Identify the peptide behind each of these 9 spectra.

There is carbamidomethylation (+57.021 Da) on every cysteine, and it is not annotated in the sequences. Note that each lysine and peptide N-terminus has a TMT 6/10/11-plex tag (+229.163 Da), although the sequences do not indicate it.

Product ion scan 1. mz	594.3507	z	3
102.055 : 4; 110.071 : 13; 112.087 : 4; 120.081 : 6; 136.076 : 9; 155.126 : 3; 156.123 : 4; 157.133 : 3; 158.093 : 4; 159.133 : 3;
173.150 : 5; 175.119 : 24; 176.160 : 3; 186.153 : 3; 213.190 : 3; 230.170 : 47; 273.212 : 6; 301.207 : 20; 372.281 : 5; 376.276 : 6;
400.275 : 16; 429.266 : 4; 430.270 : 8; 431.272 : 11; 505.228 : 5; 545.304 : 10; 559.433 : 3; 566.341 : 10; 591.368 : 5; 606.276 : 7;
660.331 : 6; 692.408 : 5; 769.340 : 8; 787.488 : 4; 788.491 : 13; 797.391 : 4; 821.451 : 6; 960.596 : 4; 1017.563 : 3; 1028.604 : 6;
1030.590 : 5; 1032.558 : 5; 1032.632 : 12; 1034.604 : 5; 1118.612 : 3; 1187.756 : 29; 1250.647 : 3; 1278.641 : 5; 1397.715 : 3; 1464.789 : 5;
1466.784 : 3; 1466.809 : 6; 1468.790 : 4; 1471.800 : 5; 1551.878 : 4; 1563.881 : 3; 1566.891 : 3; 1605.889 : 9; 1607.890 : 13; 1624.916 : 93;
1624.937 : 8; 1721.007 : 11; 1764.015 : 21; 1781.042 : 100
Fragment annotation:
imm. E: 102.055
imm. R-NH3: 112.087
y1-NH3: 158.093
y1: 175.119
intact tag: 230.170
a1: 559.433
y3: 692.408
y4: 821.451
b4: 960.596
p: 1781.042
Putative peptide: KLMEECKR 90%

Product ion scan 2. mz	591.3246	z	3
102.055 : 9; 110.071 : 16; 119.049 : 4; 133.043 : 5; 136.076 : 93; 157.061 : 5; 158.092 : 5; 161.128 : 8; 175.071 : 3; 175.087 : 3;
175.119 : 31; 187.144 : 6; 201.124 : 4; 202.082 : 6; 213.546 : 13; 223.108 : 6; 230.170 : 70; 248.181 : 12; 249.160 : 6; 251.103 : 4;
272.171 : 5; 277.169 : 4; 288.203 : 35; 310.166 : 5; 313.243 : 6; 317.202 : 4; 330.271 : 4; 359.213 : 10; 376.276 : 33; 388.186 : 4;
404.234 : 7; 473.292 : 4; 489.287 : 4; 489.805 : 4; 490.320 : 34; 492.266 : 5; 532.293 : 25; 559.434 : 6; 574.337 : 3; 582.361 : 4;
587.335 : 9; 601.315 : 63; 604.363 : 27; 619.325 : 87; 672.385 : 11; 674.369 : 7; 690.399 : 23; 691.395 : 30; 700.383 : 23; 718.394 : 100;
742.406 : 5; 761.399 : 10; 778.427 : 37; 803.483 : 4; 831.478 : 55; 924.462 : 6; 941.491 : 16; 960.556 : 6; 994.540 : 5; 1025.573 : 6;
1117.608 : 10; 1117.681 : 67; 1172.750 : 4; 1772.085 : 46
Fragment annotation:
imm. Y: 136.076
int SS-H2O: 157.061
int SS: 175.071
int SN: 202.082
int YS-CO: 223.108
intact tag: 230.170
int YS: 251.103
b1: 317.202
y1: 376.276
b2: 404.234
y2-NH3: 473.292
y2: 490.320
b3: 532.293
y3-NH3: 587.335
b4-H2O: 601.315
y3: 604.363
b4: 619.325
y4-NH3: 674.369
a5: 690.399
y4: 691.395
b5-H2O: 700.383
b5: 718.394
y5-NH3: 761.399
y5: 778.427
a6: 803.483
b6: 831.478
y6-NH3: 924.462
y6: 941.491
b7: 994.540
Putative peptide: SSQSVLYSSNNK 99%

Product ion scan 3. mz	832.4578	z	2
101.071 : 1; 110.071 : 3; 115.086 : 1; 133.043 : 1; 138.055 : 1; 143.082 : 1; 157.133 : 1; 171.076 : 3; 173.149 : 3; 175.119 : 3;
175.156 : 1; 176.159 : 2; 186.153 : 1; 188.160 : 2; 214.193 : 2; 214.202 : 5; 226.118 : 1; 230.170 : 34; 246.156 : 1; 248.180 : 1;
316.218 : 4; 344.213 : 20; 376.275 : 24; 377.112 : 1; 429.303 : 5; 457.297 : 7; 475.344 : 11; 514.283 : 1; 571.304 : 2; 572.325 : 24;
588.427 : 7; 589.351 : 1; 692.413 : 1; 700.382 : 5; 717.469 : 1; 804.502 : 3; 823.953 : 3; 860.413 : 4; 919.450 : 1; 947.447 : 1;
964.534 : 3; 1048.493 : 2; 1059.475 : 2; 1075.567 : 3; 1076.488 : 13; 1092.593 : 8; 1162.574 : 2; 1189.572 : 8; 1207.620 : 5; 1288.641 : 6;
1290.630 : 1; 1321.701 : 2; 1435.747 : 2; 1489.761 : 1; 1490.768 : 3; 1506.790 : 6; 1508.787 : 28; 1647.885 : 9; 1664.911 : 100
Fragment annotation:
imm. Q: 101.071
imm. C(cam): 133.043
intact tag: 230.170
a1: 316.218
b1: 344.213
y1: 376.275
int CSE: 377.112
a2: 429.303
b2: 457.297
y2: 475.344
b3: 572.325
y3: 588.427
b4: 700.382
y4: 717.469
y5: 804.502
b5: 860.413
a6: 919.450
b6: 947.447
y6: 964.534
a7: 1048.493
y7-NH3: 1075.567
b7: 1076.488
y7: 1092.593
b8: 1189.572
y8: 1207.620
b9: 1288.641
Putative peptide: NIDQCSEIVK 99%

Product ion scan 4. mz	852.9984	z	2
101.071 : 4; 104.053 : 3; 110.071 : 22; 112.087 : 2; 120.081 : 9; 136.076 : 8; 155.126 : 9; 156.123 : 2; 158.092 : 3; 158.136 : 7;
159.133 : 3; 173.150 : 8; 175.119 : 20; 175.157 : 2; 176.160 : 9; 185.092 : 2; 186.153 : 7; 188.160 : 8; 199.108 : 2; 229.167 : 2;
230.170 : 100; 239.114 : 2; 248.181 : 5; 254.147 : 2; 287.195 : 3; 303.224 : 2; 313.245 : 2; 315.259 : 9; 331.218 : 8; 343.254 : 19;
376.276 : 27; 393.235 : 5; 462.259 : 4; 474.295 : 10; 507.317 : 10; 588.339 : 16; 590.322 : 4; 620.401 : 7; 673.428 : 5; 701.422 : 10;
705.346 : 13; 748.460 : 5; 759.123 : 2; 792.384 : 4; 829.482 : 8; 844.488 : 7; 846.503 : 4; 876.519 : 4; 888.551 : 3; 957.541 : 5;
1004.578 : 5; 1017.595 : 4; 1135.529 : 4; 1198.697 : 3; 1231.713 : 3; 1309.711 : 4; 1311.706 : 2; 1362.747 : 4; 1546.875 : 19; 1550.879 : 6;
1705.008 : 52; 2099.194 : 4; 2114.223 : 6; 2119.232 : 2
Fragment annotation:
imm. Q: 101.071
imm. M: 104.053
intact tag: 230.170
a1: 315.259
b1: 343.254
y1: 376.276
b2: 474.295
y2: 507.317
b3: 588.339
y3: 620.401
a4: 673.428
b4: 701.422
y4: 748.460
b5: 829.482
p-NH3 2+: 844.488
y5: 876.519
b6: 957.541
y6: 1004.578
y8: 1231.713
b9-H2O: 1311.706
y9: 1362.747
Putative peptide: LMNIQQQLMK 99%

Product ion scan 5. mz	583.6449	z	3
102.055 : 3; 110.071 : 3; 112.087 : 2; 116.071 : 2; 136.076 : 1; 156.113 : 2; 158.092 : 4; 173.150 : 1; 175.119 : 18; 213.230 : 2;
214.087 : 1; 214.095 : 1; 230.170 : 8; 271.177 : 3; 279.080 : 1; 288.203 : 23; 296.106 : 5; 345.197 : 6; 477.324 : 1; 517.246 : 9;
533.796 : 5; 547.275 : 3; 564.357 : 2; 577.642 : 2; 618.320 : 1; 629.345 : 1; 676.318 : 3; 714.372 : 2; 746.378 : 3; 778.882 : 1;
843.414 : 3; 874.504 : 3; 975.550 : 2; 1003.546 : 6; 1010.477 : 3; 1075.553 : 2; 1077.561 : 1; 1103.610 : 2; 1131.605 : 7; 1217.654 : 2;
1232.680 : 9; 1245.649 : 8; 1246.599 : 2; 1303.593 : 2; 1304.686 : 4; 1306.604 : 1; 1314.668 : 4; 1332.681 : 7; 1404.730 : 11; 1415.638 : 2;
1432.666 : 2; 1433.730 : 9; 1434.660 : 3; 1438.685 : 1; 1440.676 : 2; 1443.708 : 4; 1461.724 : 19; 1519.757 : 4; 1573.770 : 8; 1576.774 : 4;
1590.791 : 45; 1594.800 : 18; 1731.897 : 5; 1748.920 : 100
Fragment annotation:
imm. E: 102.055
imm. R-NH3: 112.087
y1-NH3: 158.092
y1: 175.119
intact tag: 230.170
y2-NH3: 271.177
y2: 288.203
b1: 345.197
b3: 517.246
p-H2O 3+: 577.642
y5: 618.320
y6: 746.378
b4: 874.504
a5: 975.550
b5: 1003.546
a6: 1103.610
b6: 1131.605
a7: 1217.654
y8: 1232.680
b7: 1245.649
a8: 1304.686
b8-H2O: 1314.668
b8: 1332.681
y10: 1404.730
a9: 1433.730
b9-H2O: 1443.708
b9: 1461.724
p: 1748.920
Putative peptide: DGDKEQNSELR 99%

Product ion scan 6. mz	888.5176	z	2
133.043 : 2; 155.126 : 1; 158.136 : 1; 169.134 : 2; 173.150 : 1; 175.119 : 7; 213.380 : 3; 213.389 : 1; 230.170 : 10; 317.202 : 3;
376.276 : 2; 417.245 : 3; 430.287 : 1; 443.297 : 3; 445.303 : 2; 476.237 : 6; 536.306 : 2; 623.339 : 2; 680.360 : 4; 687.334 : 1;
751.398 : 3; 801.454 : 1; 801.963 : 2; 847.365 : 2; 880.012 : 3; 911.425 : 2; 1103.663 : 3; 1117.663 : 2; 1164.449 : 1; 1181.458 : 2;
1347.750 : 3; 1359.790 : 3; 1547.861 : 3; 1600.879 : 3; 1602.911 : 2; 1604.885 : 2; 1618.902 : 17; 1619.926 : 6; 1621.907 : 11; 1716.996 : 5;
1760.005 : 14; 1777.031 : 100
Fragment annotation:
y1: 175.119
intact tag: 230.170
b1: 317.202
y3: 417.245
b2: 430.287
b10 2+: 801.454
b10 2+ iso1: 801.963
y7: 1103.663
b6: 1117.663
b8: 1359.790
Putative peptide: SLNESKIEIER 90%

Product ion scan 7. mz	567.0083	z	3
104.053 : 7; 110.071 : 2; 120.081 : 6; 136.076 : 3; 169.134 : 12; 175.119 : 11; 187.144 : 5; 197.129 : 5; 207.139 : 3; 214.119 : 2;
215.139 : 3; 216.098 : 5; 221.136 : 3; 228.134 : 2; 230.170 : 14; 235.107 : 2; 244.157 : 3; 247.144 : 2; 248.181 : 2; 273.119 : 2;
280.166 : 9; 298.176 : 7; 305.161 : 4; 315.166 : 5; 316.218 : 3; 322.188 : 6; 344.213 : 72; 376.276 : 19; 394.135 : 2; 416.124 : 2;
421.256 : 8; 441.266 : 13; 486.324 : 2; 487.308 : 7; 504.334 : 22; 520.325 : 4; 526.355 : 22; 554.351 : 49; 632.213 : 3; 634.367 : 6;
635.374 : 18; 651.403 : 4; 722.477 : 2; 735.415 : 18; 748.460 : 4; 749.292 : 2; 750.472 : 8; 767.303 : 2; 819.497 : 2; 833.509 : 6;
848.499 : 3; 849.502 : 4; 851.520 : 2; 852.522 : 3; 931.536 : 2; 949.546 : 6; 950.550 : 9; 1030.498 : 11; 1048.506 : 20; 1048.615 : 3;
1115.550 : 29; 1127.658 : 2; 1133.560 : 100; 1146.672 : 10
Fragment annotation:
imm. F: 120.081
int PV-CO: 169.134
y1: 175.119
int TL-CO: 187.144
int PV: 197.129
int NV: 214.119
int TL: 215.139
int TN: 216.098
intact tag: 230.170
int VF: 247.144
int PVT-H2O: 280.166
int PVT: 298.176
y2-NH3: 305.161
int TNV: 315.166
a1: 316.218
y2: 322.188
b1: 344.213
y3: 421.256
b2: 441.266
y4: 520.325
a3: 526.355
b3: 554.351
y5: 634.367
b4: 651.403
a5: 722.477
y6: 735.415
b5: 750.472
b6-H2O: 833.509
y7: 848.499
b6: 851.520
y8-H2O: 931.536
y8: 949.546
y9: 1048.615
y10-H2O: 1127.658
Putative peptide: NPLPVTLTNVVFR 99%

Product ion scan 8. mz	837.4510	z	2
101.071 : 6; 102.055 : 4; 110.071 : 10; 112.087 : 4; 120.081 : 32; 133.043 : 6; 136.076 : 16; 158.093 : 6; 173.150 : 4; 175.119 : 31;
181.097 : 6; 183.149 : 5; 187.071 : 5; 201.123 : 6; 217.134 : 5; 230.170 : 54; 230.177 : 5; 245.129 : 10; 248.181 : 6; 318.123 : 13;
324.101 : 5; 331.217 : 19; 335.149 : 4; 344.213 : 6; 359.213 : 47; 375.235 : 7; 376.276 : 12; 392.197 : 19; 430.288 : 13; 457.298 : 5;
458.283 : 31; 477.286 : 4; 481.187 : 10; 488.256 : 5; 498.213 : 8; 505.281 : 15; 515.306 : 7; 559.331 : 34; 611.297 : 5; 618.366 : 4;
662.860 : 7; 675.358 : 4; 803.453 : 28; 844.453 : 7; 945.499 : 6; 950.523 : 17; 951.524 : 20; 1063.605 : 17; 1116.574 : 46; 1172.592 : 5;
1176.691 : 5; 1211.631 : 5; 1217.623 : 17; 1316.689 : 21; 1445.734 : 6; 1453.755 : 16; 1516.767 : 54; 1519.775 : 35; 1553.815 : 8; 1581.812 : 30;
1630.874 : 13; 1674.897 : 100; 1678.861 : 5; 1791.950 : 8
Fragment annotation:
imm. E: 102.055
imm. R-NH3: 112.087
imm. F: 120.081
imm. C(cam): 133.043
imm. Y: 136.076
y1-NH3: 158.093
y1: 175.119
intact tag: 230.170
y2-NH3: 318.123
a1: 331.217
y2: 335.149
b1: 359.213
int PFF: 392.197
a2: 430.288
b2: 458.283
y3-NH3: 481.187
y3: 498.213
int PFFI: 505.281
b3: 559.331
y4: 611.297
int PFFII: 618.366
b5: 803.453
b6: 950.523
b6 iso1: 951.524
b7: 1063.605
b8: 1176.691
Putative peptide: EVTPFFIIYCR 99%

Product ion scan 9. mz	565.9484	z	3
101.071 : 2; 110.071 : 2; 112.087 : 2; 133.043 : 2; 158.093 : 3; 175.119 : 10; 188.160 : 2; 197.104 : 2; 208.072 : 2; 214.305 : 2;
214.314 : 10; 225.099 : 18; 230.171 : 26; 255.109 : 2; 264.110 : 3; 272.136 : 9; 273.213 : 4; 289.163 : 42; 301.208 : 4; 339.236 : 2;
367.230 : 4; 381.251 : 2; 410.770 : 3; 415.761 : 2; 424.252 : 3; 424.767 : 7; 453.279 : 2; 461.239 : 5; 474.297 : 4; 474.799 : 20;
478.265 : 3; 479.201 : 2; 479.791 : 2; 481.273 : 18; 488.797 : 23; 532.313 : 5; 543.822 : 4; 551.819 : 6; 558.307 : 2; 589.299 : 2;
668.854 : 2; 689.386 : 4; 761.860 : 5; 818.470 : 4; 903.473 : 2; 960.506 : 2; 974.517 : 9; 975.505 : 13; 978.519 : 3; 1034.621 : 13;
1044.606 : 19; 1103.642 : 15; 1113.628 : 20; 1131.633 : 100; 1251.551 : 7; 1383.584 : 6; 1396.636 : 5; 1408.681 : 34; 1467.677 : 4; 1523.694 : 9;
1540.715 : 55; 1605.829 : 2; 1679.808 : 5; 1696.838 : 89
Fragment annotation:
imm. Q: 101.071
imm. R-NH3: 112.087
imm. C(cam): 133.043
y1-NH3: 158.093
y1: 175.119
intact tag: 230.171
y2-NH3: 272.136
a1: 273.213
y2: 289.163
b1: 301.208
b2: 461.239
b3: 589.299
y5: 818.470
Putative peptide: ACQCEGKDNR 90%

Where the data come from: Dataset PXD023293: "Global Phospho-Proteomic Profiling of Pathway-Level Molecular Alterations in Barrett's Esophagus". The origin of the sample is Homo sapiens. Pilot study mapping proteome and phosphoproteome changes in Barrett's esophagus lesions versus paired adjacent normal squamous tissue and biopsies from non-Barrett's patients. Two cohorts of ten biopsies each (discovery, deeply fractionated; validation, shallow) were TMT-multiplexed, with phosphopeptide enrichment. The enzyme used for digestion was trypsin. The mass spectrometer was Q Exactive HF-X. Processing: isotope clusters collapsed and converted to charge 1; other peaks left as measured.